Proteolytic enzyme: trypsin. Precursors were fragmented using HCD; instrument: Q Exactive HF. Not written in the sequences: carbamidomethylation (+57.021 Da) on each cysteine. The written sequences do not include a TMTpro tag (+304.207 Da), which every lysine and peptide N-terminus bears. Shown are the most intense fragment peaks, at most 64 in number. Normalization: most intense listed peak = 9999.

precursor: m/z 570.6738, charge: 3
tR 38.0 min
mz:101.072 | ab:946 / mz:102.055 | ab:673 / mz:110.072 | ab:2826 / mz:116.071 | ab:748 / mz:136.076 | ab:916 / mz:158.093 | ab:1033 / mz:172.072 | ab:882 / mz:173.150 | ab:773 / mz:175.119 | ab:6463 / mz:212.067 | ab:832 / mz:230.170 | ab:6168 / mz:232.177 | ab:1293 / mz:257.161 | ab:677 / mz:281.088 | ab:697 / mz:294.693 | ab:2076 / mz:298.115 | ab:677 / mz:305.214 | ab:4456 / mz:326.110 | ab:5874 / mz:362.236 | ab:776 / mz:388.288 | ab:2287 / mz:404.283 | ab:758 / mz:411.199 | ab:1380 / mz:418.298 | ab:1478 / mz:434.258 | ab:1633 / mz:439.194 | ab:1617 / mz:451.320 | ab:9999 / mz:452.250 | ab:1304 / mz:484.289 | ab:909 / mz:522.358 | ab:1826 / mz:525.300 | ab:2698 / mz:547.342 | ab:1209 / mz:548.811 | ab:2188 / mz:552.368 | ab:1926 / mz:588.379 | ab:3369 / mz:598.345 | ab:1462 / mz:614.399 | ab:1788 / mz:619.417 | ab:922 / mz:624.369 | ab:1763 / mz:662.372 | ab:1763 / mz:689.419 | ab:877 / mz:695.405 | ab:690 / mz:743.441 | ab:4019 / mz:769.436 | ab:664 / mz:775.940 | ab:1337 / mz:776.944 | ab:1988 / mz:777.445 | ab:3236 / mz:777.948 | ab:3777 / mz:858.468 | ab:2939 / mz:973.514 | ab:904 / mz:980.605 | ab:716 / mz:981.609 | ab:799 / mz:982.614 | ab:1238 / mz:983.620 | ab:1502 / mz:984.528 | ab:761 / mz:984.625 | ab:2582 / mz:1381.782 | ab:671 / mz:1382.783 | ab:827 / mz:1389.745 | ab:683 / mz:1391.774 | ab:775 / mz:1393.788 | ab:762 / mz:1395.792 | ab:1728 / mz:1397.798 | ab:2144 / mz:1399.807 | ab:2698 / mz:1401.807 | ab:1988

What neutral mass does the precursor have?
It is 1709.000 Da, since (m/z − 1.00728) × 3 gives that value.

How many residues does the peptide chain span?
It has 9 residues.

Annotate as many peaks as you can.
175.119 (y1), 614.399 (y5), 743.441 (y6), 858.468 (y7), 484.289 (b3++), 548.811 (b4++), 598.345 (b5++), 662.372 (b6++), 158.093 (y1-NH3), 257.161 (y2-NH3), 101.072 (Imm-Q), 102.055 (Imm-E), 305.214 (intact tag)

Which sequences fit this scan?
1. KDDEVQIVR (high, 99%)

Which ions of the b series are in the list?
b3, b4, b5 and b6.

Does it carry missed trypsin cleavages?
Uncut after K1; total 1.

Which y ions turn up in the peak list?
y1, y5, y6 and y7.